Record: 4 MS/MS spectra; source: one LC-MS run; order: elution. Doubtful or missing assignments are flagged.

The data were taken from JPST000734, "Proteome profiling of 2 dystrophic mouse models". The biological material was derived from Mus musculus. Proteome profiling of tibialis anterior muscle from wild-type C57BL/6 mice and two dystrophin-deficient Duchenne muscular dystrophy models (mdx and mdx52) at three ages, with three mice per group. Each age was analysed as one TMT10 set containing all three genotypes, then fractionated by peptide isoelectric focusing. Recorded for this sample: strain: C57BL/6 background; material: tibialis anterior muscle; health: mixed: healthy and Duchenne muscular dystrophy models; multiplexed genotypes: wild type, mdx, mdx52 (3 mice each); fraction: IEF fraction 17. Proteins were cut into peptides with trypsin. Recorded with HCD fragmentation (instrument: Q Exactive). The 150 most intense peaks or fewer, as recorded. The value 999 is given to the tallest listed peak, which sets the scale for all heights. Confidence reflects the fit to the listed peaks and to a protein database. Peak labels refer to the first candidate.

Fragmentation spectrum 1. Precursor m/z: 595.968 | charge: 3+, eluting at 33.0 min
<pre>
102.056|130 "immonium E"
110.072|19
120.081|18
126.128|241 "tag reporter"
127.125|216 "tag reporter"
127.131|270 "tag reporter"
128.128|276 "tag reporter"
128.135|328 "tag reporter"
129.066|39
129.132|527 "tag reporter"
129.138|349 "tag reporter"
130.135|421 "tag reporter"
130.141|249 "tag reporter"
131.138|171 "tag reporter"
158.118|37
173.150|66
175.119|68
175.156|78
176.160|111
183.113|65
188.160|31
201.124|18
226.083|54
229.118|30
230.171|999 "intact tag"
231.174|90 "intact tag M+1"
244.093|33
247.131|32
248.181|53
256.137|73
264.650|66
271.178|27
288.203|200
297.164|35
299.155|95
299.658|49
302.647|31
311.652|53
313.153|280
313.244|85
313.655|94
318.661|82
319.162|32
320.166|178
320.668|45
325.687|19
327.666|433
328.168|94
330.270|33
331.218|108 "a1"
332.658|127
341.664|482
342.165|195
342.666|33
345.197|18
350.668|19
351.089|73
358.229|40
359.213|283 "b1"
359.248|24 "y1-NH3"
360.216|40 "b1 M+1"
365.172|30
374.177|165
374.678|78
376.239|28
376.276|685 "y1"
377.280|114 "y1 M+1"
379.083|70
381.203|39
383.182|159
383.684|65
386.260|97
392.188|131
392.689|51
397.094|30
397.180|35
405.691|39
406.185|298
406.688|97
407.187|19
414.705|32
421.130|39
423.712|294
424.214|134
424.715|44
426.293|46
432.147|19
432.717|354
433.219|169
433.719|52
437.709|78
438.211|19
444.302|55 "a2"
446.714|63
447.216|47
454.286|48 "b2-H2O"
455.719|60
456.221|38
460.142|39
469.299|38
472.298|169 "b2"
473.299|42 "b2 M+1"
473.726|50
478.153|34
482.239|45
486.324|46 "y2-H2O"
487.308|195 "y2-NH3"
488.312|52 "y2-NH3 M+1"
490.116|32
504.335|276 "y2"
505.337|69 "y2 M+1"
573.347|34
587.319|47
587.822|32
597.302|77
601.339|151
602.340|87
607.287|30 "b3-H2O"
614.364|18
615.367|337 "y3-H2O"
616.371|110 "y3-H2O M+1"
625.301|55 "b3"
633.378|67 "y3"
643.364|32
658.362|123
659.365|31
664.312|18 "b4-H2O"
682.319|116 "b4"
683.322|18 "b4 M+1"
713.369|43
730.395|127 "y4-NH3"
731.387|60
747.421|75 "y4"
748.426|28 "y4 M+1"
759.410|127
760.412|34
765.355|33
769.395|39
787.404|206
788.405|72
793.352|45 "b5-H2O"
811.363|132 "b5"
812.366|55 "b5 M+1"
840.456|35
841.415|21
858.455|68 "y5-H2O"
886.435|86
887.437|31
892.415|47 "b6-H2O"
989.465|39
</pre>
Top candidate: (+229.16)-ELEGEVENEQK(+229.16) + an aluminium ion in place of three protons (+23.958 Da) (site open) (prob. 90%)

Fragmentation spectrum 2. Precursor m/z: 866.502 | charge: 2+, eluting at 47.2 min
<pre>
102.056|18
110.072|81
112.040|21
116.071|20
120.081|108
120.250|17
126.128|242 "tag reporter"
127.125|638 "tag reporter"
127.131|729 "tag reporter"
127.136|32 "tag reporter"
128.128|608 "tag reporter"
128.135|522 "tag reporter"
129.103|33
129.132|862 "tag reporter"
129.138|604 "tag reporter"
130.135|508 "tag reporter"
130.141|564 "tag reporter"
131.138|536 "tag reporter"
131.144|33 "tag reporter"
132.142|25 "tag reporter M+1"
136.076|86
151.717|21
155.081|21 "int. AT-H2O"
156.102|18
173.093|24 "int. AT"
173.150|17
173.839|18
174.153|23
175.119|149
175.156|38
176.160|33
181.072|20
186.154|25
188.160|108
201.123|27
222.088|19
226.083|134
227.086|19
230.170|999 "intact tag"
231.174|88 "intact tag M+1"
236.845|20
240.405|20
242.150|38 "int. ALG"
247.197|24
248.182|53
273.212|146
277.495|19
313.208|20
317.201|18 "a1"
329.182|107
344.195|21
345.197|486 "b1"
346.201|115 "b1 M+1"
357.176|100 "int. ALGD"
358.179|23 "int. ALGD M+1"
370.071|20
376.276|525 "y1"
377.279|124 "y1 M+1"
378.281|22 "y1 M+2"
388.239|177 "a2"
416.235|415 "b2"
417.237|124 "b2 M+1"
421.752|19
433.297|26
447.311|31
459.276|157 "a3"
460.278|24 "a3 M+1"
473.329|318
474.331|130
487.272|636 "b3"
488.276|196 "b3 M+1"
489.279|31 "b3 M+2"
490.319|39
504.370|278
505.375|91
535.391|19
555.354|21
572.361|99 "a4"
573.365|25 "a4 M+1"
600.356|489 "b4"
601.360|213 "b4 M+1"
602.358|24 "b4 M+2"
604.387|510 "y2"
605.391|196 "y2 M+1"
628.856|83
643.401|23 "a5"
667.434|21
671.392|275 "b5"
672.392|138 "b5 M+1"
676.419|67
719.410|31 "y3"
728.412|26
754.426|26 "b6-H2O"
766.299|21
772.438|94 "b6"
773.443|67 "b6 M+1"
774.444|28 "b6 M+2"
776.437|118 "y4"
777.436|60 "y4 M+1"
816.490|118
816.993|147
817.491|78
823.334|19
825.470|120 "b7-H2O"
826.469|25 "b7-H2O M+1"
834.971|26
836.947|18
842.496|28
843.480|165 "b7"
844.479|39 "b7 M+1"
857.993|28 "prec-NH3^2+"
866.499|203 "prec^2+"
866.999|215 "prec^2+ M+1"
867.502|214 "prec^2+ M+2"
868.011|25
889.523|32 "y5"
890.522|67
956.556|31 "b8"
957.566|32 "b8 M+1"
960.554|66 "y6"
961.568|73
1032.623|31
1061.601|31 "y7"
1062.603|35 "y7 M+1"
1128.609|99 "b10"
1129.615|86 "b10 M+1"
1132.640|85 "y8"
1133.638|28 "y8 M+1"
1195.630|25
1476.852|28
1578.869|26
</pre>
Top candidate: (+229.16)-DAALATALGDK(+100.02)K(+229.16) (prob. 90%)
Elemental formula: C70[13C]8H132N16[15N]2O25
Bond coverage: 11 of 11

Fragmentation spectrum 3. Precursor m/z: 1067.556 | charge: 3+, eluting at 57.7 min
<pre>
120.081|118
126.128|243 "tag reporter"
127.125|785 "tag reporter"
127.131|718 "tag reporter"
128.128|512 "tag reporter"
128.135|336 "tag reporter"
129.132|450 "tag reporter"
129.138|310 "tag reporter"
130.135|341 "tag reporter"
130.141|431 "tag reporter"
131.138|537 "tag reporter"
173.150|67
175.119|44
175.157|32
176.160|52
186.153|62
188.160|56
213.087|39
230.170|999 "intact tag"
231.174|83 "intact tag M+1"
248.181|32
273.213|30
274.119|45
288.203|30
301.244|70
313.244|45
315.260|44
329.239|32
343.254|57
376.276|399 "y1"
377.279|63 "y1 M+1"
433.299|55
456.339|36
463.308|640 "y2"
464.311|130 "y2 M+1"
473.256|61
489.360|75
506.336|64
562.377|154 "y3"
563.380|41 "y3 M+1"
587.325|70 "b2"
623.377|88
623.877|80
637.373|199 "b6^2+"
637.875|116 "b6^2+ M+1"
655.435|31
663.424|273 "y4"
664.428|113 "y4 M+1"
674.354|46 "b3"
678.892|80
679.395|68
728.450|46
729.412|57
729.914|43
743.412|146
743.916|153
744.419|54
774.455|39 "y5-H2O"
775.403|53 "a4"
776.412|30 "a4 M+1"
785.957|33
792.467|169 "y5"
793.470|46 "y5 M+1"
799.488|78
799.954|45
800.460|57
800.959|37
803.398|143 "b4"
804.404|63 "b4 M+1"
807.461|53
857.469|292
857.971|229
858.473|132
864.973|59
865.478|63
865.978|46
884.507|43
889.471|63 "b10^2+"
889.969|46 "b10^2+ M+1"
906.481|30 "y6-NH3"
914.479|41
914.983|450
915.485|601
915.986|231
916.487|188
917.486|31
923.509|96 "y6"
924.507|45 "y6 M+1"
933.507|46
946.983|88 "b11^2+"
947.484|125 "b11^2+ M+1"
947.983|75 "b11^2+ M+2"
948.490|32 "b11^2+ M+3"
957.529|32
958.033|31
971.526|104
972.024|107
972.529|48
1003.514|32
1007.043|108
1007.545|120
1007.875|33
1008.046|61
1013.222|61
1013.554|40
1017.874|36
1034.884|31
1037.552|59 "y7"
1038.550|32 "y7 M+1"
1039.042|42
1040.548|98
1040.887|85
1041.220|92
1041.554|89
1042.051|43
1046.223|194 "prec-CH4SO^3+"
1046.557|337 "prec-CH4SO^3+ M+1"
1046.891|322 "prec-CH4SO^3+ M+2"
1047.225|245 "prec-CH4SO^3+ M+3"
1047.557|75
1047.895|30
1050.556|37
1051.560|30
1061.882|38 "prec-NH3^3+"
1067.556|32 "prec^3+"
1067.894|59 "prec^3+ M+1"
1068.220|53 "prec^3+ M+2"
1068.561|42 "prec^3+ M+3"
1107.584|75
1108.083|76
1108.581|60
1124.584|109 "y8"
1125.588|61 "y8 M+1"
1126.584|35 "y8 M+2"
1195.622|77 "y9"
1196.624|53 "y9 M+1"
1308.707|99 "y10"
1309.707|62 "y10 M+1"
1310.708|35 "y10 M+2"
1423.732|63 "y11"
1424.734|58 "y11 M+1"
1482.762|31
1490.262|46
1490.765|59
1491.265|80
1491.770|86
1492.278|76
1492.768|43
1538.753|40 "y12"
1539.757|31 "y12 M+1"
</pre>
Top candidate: (+229.16)-EK(+100.02)SELK(+229.16)M(+15.99)EIDDLASNMETVSK(+229.16) (prob. 90%)
Elemental formula: C127[13C]12H233N28[15N]3O49S2
Bond coverage: 16 of 20

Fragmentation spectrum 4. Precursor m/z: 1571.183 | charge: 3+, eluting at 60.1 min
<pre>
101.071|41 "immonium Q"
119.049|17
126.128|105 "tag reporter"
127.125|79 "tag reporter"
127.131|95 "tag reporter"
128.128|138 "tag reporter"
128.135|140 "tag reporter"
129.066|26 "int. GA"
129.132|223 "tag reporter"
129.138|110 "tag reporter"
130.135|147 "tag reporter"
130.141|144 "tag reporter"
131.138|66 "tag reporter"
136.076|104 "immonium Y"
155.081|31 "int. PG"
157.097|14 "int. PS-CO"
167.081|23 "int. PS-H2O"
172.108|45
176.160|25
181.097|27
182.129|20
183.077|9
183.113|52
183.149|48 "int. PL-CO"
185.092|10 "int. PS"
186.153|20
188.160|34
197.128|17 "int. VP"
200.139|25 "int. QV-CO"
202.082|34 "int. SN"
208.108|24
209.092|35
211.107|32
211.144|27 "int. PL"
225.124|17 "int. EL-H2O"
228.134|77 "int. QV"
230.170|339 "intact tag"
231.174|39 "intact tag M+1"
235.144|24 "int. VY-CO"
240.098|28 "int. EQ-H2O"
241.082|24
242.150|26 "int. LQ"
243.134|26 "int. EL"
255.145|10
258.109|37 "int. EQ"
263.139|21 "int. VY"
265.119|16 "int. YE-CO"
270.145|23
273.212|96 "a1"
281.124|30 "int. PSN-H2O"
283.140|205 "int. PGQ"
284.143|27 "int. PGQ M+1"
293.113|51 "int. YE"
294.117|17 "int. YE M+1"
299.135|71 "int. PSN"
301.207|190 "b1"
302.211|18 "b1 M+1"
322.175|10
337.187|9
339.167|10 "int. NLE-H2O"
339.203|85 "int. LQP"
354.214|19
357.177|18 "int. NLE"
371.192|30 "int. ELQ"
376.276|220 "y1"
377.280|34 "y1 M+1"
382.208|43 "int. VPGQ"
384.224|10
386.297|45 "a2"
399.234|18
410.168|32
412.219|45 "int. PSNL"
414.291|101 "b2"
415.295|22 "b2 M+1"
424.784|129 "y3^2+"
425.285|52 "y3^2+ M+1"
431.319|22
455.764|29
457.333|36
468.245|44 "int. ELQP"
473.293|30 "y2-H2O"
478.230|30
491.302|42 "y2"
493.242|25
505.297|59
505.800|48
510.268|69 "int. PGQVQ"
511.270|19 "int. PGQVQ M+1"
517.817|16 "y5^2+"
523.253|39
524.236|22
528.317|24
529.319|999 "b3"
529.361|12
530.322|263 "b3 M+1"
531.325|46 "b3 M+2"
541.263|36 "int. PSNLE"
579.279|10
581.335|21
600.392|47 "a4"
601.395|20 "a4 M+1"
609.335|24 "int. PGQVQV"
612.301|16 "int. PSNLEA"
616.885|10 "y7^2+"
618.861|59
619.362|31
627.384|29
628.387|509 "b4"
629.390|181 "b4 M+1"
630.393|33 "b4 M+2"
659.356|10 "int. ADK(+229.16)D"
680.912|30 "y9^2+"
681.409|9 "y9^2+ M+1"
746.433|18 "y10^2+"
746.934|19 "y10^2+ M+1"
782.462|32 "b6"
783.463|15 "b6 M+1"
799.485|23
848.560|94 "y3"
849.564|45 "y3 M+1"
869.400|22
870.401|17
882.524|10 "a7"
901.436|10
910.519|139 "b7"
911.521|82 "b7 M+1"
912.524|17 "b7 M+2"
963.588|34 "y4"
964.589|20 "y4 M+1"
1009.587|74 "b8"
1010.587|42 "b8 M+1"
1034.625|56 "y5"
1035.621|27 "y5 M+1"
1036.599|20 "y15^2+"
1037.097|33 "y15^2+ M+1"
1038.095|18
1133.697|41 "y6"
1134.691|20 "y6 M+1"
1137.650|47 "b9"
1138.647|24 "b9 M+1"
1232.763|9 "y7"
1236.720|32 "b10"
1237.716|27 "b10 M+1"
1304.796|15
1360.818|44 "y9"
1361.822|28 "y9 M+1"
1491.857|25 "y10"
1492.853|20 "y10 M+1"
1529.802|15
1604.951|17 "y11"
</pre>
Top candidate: (+229.16)-AIDVPGQVQVYELQPSNLEAEQPLQEIMGAVVADK(+229.16)DK(+229.16) selected as M+2 (prob. 50%) / (+229.16)-AIDVPGQVQVYELQPSN(+0.98)LEAEQPLQEIMGAVVADK(+229.16)DK(+229.16) selected as M+1 (prob. 25%) / (+229.16)-AIDVPGQVQVYELQPSNLEAEQ(+0.98)PLQEIMGAVVADK(+229.16)DK(+229.16) selected as M+1 (prob. 10%) / (+229.16)-AIDVPGQVQVYELQ(+0.98)PSNLEAEQPLQEIMGAVVADK(+229.16)DK(+229.16) selected as M+1 (prob. 5%)
The extra dalton could be deamidation or an isotope peak.